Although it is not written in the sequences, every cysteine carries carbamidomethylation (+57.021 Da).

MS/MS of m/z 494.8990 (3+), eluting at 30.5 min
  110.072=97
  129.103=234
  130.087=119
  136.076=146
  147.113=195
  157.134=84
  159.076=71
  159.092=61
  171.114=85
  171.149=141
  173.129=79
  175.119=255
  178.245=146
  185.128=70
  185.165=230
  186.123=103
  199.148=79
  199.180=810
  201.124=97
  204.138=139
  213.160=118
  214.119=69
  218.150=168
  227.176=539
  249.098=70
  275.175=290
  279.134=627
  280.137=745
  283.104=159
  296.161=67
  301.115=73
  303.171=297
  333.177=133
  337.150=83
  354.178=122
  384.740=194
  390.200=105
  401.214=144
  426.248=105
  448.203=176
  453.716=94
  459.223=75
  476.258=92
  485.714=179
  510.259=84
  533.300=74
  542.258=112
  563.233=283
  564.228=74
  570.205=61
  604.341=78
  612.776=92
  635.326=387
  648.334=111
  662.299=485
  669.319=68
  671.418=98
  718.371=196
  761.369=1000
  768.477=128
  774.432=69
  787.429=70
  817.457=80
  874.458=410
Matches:
#1 EGNVLGM[Oxidation]MPHPER, probability 0.45
#2 EGNVLGMM[Oxidation]PHPER, probability 0.45
The site of the modification is ambiguous.
Neutral mass: 1481.675 Da
Identified fragments (best match):
y(5)	635.33
y(1)	175.12
y(8)++	485.71
y(7)-H2O++	448.20
b(3)-H2O	283.10
y(3)	401.21
y(9)++	542.26
imm H	110.07
y(8)-CH4SO++	453.72
y(9)-CH4SO++	510.26
b(3)	301.12
a(2)	159.08
Probably co-isolated: ILVVDDDAK, 2+, precursor 494.27. Ions: y(1) 147.11, y(2) 218.15, b(2) 227.18, y(3) 333.18, y(5) 563.23, y(6) 662.30, y(7) 761.37, y(8) 874.46

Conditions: The sample was taken from Moorella thermoacetica ATCC 39073. Protease for the digest: trypsin. MS2 spectra: HCD, acquired on Orbitrap Fusion Lumos.